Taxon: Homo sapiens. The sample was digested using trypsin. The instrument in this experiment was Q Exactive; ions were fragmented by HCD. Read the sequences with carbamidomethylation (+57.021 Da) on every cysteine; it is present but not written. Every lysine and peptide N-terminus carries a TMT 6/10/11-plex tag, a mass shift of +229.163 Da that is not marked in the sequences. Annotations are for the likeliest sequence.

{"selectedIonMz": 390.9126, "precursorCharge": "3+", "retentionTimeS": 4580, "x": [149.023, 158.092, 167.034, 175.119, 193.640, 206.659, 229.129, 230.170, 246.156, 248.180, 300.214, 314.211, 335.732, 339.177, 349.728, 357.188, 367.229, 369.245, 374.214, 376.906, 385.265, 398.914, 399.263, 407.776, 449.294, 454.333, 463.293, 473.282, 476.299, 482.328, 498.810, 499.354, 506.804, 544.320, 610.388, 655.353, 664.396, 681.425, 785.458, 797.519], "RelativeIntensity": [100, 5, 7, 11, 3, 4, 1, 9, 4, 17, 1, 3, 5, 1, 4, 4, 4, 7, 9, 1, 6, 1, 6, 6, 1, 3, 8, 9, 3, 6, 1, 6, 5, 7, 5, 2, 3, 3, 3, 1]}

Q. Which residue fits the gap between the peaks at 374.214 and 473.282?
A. A gap of 99.068 fits valine (V), residue mass 99.068.

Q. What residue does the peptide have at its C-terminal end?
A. R, arginine.

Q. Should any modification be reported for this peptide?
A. No reportable modification.

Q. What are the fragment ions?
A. 175.12 = y1 +R, 246.16 = y2 +A, 374.21 = y3 +Q, 473.28 = y4 +V, 544.32 = y5 +A, 785.46 = y7 +LQ, 193.64 = b1++ +R, 499.35 = b2 +L, 314.21 = b3++ +Q, 349.73 = b4++ +A, 797.52 = b5 +V, 399.26 = b5++, 463.29 = b6++ +Q, 498.81 = b7++ +A, 158.09 = y1-NH3, 229.13 = y2-NH3, 357.19 = y3-NH3, 655.35 = y6-NH3, 482.33 = b2-NH3, 610.39 = b3-NH3, 681.43 = b4-NH3, 230.17 = tag ion

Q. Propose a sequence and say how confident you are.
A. RLQAVQAR
How sure: near certain
Other possibilities: -

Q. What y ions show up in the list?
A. y1, y2, y3, y4, y5 and y7.

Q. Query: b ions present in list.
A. b1, b2, b3, b4, b5, b6 and b7.

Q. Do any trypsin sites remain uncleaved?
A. The chain stayed uncut after R1, which makes 1.

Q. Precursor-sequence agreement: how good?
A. From the calculated m/z, 390.9138, an error of -3.1 ppm follows.